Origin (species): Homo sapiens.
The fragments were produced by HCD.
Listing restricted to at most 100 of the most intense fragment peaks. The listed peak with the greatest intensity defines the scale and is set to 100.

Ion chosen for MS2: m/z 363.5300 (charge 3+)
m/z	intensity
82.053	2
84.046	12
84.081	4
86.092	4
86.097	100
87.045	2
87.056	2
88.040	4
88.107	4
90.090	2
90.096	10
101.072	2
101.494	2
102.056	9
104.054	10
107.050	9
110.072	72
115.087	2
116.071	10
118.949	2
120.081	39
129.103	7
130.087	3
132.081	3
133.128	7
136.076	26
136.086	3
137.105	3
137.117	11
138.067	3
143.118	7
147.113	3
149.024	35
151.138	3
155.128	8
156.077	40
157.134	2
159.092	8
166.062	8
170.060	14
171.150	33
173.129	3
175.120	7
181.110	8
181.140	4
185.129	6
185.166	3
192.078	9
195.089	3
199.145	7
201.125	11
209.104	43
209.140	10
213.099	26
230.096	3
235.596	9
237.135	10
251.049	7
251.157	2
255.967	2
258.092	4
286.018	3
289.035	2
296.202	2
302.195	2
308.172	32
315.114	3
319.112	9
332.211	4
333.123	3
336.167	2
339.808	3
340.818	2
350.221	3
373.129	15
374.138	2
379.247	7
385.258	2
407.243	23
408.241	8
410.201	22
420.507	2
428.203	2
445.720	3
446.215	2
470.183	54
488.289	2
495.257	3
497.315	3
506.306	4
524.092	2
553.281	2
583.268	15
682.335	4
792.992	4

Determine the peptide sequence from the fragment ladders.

Precursor: m/z 363.5300; charge: 3+; neutral mass: 1087.568 Da.

y ions in order from the C-terminus, measured from water plus a proton (19.018):
y1 156.077: +137.059 = H
y2 213.099: +57.022 = G
y3 373.129: +160.030 = C(+57.02)
y4 470.183: +97.054 = P
y5 583.268: +113.085 = L/I
y6 682.335: +99.067 = V
Intact peptide (MH+) less the final y ion: 406.24 = residues not identified by this step

Beginning at a proton (1.007), read the b ions from the N-terminus:
b2 199.145: +198.138 = a mass that would fit V + V
b4 407.243: +208.098 = a gap (could be A + H, in either order)
b5 506.306: +99.063 = V

So far the sequence reads [198.138 Da][208.098 Da]VLPC(cam)GH, with masses in place of the unread parts. L is written for L/I.

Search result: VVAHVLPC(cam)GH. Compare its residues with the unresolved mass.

198.138: VV, 198.137 by calculation
208.098: AH, 208.096 by calculation
Calculated mass 1087.560 Da; observed 1087.568 Da.

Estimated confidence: 0.99
Identified fragments: 86.097 (Imm-L/I), 110.072 (Imm-H), 138.067 (y1-H2O), 156.077 (y1), 171.150 (a2), 181.110 (internal-AH-CO), 195.089 (y2-H2O), 199.145 (b2), 209.104 (internal-AH), 209.140 (internal-HV-CO), 213.099 (y2), 230.096 (internal-PC(cam)-CO), 235.596 (y4²⁺), 237.135 (internal-HV), 258.092 (internal-PC(cam)), 308.172 (internal-VAH), 315.114 (internal-PC(cam)G), 350.221 (internal-HVL), 373.129 (y3), 379.247 (a4), 407.243 (b4), 410.201 (y7²⁺), 445.720 (y8²⁺), 470.183 (y4), 495.257 (y9²⁺), 506.306 (b5), 583.268 (y5), 682.335 (y6)